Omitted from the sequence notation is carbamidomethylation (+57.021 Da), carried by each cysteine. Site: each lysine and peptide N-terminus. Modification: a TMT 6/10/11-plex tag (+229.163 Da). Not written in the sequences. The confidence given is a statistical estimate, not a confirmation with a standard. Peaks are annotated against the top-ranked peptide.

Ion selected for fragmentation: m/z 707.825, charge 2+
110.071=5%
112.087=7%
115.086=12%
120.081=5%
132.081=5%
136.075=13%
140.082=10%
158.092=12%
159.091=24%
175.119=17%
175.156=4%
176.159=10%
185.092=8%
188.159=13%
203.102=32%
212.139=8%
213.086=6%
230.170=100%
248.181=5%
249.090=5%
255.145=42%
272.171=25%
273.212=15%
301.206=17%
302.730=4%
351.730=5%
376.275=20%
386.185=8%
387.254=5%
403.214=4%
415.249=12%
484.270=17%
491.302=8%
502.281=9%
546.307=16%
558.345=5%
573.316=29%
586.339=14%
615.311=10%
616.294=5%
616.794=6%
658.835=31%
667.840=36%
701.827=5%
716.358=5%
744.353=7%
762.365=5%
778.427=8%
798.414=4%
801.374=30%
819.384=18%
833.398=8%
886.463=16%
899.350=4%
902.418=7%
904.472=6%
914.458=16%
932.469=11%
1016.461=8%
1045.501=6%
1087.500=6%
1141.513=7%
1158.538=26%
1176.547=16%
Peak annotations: 112.087 imm R-NH3, 158.092 y1-NH3, 175.119 y1, 230.170 whole tag, 255.145 y2-NH3, 272.171 y2, 273.212 a1, 301.206 b1, 386.185 y3-NH3, 387.254 a2, 403.214 y3, 415.249 b2, 484.270 b3-H3PO4, 573.316 y5, 615.311 b4-H3PO4, 658.835 parent-H3PO4 2+, 744.353 b5-H3PO4, 801.374 b6-H3PO4, 833.398 y7, 899.350 b6, 902.418 y8-H3PO4, 914.458 b7-H3PO4, 1016.461 y9-H3PO4, 1045.501 b8-H3PO4
Possible sequences:
1. ANS(+79.97)MEGLMPR (confident, 99%)
Modifications: phosphorylation on S3 | Calculated mass: 1413.6349 Da | Explained intensity: 51% | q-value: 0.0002 | Protein's organism: Homo sapiens | Observed mass: 1413.635 Da | Residues the ladder does not order: M4-E5

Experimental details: The sample was prepared from Homo sapiens. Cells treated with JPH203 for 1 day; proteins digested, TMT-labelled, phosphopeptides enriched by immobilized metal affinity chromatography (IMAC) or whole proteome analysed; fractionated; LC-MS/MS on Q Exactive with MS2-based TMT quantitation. Sample conditions: strain: KKU-100; material: biliary tract cancer cells; extract: IMAC phosphopeptide enrichment. Enzymatic digestion was performed using trypsin. Mass spectrometer: Q Exactive.